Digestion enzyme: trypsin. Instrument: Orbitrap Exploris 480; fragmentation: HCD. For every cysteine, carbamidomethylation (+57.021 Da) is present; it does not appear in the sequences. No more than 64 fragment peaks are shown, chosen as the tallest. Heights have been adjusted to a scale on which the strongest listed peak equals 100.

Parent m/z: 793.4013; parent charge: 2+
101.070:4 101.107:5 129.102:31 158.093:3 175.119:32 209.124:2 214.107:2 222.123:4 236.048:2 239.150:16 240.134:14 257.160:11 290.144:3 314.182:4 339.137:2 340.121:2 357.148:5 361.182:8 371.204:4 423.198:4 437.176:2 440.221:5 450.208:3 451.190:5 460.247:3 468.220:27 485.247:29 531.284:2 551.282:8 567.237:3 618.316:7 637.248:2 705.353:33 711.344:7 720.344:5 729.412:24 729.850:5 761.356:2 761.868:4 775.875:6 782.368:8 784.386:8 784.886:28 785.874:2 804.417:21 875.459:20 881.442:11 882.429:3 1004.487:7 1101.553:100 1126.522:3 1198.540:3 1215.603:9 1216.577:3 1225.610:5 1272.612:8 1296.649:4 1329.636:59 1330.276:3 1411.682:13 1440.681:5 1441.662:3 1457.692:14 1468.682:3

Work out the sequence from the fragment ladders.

For precursor m/z 793.4013 and charge 2+: neutral mass 1584.788 Da.

The y series is read from the C-terminus and starts from water plus a proton (19.018):
y1 175.119: +156.101 = R
y2 290.144: +115.025 = D
y3 361.182: +71.038 = A
y4 460.247: +99.065 = V
y5 531.284: +71.037 = A
y6 618.316: +87.032 = S
y7 705.353: +87.037 = S
y8 804.417: +99.064 = V
y9 875.459: +71.042 = A
y10 1004.487: +129.028 = E
y11 1101.553: +97.066 = P
y12 1215.603: +114.050 = N
y13 1272.612: +57.009 = G
y14 1329.636: +57.024 = G
y15 1457.692: +128.056 = Q
What remains between the final y ion and the whole peptide (MH+)? 128.10 = K

The b ions, taken from the N-terminus, build up from a proton (1.007):
b2 257.160: +256.153 = possibly K + Q (order not shown)
b3 314.182: +57.022 = G
b4 371.204: +57.022 = G
b5 485.247: +114.043 = N
b7 711.344: +226.097 = possibly E + P (order not shown)
b8 782.368: +71.024 = A
b9 881.442: +99.074 = V
b? 1225.610: +344.168 = a gap (residues unknown)
b? 1296.649: +71.039 = A
b? 1411.682: +115.033 = D
Last b ion to MH+ minus water: 156.10 = R

Match = KQGGNPEAVSSAVADR, mass (calc.) = 1584.786 Da.

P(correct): 99%
Annotation:
y1	175.119
y2	290.144
y3	361.182
y4	460.247
y5	531.284
y6	618.316
y7	705.353
y8	804.417
y9	875.459
y10	1004.487
y11	1101.553
y11 2+	551.282
y12	1215.603
y13	1272.612
y14	1329.636
y15	1457.692
b2	257.160
b3	314.182
b4	371.204
b5	485.247
b7	711.344
b8	782.368
b9	881.442
b13	1225.610
b14	1296.649
b15	1411.682
y1-NH3	158.093
y15-NH3	1440.681
y15-H2O 2+	720.344
b2-H2O	239.150
b2-NH3	240.134
b5-NH3	468.220
a1	101.107
precursor-H2O 2+	784.386
precursor-NH3 2+	784.886
internal QGGN	357.148
imm(Q)	101.070